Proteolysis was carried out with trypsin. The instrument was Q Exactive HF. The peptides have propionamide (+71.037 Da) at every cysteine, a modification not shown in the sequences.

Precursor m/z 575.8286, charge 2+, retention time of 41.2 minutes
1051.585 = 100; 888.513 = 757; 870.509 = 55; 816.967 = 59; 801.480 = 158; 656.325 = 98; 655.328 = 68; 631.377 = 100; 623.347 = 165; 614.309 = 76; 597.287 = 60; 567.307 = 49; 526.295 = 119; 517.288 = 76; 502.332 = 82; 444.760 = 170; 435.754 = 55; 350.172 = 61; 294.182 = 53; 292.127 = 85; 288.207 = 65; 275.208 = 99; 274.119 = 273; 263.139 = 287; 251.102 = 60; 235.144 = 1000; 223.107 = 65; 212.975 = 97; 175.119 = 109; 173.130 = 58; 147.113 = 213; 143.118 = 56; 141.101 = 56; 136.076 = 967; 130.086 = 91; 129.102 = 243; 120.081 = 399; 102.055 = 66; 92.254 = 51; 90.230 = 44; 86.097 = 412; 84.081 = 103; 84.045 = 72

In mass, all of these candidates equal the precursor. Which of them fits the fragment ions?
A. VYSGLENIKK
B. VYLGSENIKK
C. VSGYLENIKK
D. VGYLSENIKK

Final answer: A, VYSGLENIKK.

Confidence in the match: 0.99
Assignments: 235.144 is a2 | 136.076 is imm. Y | 888.513 is y8 | 86.097 is imm. L/I | 263.139 is b2 | 129.102 is y1-H2O | 147.113 is y1 | 444.760 is y8 2+ | 801.480 is y7 | 526.295 is y9 2+ | 84.081 is imm. K-NH3 | 631.377 is y5 | 1051.585 is y9 | 275.208 is y2 | 130.086 is y1-NH3 | 502.332 is y4 | 517.288 is y9-H2O 2+ | 84.045 is imm. E-H2O | 102.055 is imm. E | 223.107 is YS-CO internal | 350.172 is b3 | 251.102 is YS internal | 870.509 is y8-H2O | 435.754 is y8-H2O 2+ | 567.307 is precursor-NH3 2+